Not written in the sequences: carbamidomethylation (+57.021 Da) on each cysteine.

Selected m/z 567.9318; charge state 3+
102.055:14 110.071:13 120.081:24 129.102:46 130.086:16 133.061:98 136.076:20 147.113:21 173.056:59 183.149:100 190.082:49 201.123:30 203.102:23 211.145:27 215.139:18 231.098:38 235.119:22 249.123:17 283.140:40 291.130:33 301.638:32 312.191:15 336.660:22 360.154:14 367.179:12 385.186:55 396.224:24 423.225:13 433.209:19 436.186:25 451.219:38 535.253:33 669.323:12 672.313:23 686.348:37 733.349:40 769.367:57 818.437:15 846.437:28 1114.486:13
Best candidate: PITEFTEDPHVCEK
Probability: 99%
Close rivals: none close
Modifications: only the fixed ones | Monoisotopic mass: 1700.7716 Da | Precursor mass error: +1.2 ppm | Intensity explained: 42% | Backbone bonds with an ion: 8 of 13 | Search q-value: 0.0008 | Cleavage: one end was not made by the enzyme | Order not shown by the fragments: P1-I2, E4-F5, T6-D8, C12-E13
Fragment ions: 183.149 a2, 769.367 y6, 385.186 y6++, 129.102 y1-H2O, 535.253 y4, 211.145 b2, 436.186 y3, 120.081 immonium F, 672.313 y5, 336.660 y5++, 147.113 y1, 130.086 y1-NH3, 312.191 b3, 102.055 immonium E, 1114.486 y9, 423.225 b4-H2O, 110.071 immonium H

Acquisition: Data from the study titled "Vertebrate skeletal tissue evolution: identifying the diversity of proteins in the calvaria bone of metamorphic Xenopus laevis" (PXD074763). The specimen is from Xenopus laevis. Digestion enzyme: trypsin. Fragmentation by HCD; spectra measured on Q Exactive HF-X.